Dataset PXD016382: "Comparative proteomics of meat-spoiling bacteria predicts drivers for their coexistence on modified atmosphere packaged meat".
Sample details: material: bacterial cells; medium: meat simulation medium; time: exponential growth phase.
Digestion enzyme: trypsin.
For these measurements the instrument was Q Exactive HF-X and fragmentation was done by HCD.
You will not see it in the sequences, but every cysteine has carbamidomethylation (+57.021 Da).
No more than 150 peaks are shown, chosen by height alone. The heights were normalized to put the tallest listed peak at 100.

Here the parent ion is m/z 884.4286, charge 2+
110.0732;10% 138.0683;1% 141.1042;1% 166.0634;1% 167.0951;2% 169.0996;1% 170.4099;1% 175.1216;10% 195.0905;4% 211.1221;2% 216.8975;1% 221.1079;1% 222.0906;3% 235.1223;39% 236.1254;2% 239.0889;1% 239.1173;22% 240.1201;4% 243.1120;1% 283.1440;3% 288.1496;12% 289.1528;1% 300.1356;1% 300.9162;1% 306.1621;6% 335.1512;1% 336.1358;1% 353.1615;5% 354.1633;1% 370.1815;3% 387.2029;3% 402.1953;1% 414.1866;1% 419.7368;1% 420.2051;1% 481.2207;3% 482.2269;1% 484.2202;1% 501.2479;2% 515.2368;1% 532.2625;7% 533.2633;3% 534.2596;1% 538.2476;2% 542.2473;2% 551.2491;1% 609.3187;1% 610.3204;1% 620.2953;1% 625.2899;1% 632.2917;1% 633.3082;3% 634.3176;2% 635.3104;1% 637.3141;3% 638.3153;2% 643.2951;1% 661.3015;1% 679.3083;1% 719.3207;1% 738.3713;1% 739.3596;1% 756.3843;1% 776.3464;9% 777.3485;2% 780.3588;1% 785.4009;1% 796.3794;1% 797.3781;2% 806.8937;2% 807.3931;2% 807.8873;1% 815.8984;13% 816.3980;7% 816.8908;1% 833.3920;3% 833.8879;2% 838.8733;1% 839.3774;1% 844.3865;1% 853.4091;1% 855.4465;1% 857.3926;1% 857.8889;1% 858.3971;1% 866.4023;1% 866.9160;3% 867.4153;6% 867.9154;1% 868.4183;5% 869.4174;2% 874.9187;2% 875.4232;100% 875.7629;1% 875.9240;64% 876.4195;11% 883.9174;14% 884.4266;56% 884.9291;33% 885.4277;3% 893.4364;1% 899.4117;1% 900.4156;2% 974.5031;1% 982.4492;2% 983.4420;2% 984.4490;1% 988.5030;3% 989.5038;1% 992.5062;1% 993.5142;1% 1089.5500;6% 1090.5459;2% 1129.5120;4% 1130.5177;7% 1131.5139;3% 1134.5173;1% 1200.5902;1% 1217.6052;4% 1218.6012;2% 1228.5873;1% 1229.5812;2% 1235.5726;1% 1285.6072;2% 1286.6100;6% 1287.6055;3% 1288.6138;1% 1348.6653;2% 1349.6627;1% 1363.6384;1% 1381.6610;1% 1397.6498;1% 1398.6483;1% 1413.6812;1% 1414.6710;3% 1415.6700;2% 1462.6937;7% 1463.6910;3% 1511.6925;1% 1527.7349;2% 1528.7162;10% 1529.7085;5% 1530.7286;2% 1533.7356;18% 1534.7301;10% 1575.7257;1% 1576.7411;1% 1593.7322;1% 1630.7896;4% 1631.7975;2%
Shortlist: {"HPANMQTIVGSMNPDR": "99%"}
Modified residues: none; Calculated monoisotopic mass: 1766.8192 Da; Error: +13.2 ppm; Bond coverage: 14 of 15; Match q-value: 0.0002; Protein: Aldo/keto reductase (CKN69_01155, A0A7Z8D0L1); Organism: Carnobacterium divergens; Neutral mass: 1766.843 Da; Order taken from the database: P14-D15
Identified fragments:
m/z 110.0732: imm. H
m/z 141.1042: int(PA-CO)
m/z 169.0996: int(PA)
m/z 175.1216: y1
m/z 235.1223: b2
m/z 236.1254: b2 isotope
m/z 283.1440: int(PAN)
m/z 288.1496: b3-H2O
m/z 289.1528: b3-H2O isotope
m/z 306.1621: b3
m/z 370.1815: y3-NH3
m/z 387.2029: y3
m/z 402.1953: b4-H2O
m/z 414.1866: int(PANM)
m/z 420.2051: b4
m/z 484.2202: y4-NH3
m/z 501.2479: y4
m/z 542.2473: int(PANMQ)
m/z 551.2491: b5
m/z 632.2917: y5
m/z 643.2951: int(PANMQT)
m/z 661.3015: b6-H2O
m/z 679.3083: b6
m/z 719.3207: y6
m/z 776.3464: y7
m/z 777.3485: y7 isotope
m/z 780.3588: b7
m/z 797.3781: b15++
m/z 806.8937: y15-H2O++
m/z 807.3931: y15-NH3++
m/z 815.8984: y15++
m/z 816.3980: y15++ isotope
m/z 875.4232: precursor-H2O++
m/z 875.9240: precursor-H2O++ isotope
m/z 876.4195: precursor-H2O++ 2nd isotope
m/z 884.4266: precursor++
m/z 884.9291: precursor++ isotope
m/z 885.4277: precursor++ 2nd isotope
m/z 893.4364: b8
m/z 974.5031: b9-H2O
m/z 988.5030: y9
m/z 989.5038: y9 isotope
m/z 992.5062: b9
m/z 993.5142: b9 isotope
m/z 1089.5500: y10
m/z 1090.5459: y10 isotope
m/z 1200.5902: y11-NH3
m/z 1217.6052: y11
m/z 1218.6012: y11 isotope
m/z 1348.6653: y12
m/z 1349.6627: y12 isotope
m/z 1363.6384: b13-H2O
m/z 1381.6610: b13
m/z 1462.6937: y13
m/z 1463.6910: y13 isotope
m/z 1533.7356: y14
m/z 1534.7301: y14 isotope
m/z 1575.7257: b15-H2O
m/z 1576.7411: b15-H2O isotope
m/z 1593.7322: b15
m/z 1630.7896: y15
m/z 1631.7975: y15 isotope
Probable second peptide in the scan: THNQGVFDAYTPEMR [z=2] - b2 239.1173, b3 353.1615, b4 481.2207, y4 532.2625, b5 538.2476, y5 633.3082, b6 637.3141, y6 796.3794, y7 867.4153, b8 899.4117, y8 982.4492, y9 1129.5120, y10 1228.5873, y11 1285.6072